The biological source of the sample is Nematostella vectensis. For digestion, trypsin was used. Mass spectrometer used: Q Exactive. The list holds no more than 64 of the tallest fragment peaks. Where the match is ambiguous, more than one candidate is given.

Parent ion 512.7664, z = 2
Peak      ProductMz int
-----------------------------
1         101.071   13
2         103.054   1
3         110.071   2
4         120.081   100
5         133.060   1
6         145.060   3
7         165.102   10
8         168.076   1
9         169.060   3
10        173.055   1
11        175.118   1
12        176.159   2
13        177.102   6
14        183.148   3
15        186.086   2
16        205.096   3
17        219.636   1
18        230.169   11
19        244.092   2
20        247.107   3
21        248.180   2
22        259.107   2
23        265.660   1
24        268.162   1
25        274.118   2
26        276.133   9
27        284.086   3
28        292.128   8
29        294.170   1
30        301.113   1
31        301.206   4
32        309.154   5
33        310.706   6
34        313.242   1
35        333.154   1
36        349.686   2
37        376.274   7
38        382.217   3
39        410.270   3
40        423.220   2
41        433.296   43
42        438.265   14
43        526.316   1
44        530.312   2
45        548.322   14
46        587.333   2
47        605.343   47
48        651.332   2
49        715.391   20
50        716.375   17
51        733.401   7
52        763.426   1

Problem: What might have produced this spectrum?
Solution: {"SGFQGDGK(tmt)": "99%"}

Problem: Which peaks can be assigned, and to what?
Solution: [(101.071, "Imm-Q"), (120.081, "Imm-F"), (145.060, "b2"), (173.055, "internal GD"), (177.102, "internal GF-CO"), (186.086, "internal QG"), (205.096, "internal GF"), (230.169, "cleaved tag"), (274.118, "b3-H2O"), (276.133, "internal FQ"), (292.128, "b3"), (294.170, "y4-H2O²⁺"), (301.113, "internal QGD"), (333.154, "internal GFQ"), (376.274, "y1"), (433.296, "y2"), (530.312, "y3-H2O"), (548.322, "y3"), (587.333, "y4-H2O"), (605.343, "y4"), (715.391, "y5-H2O"), (716.375, "y5-NH3"), (733.401, "y5")]

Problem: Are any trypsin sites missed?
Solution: No.

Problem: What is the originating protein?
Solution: EGF-like domain-containing protein (NEMVEDRAFT_v1g80370, A7RGE4), residues 528 to 535.

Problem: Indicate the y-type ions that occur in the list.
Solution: y1, y2, y3, y4 and y5.

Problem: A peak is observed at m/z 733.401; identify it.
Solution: m/z 733.401 is due to y5, that is, the last 5 residues (QGDGK), charge 1+.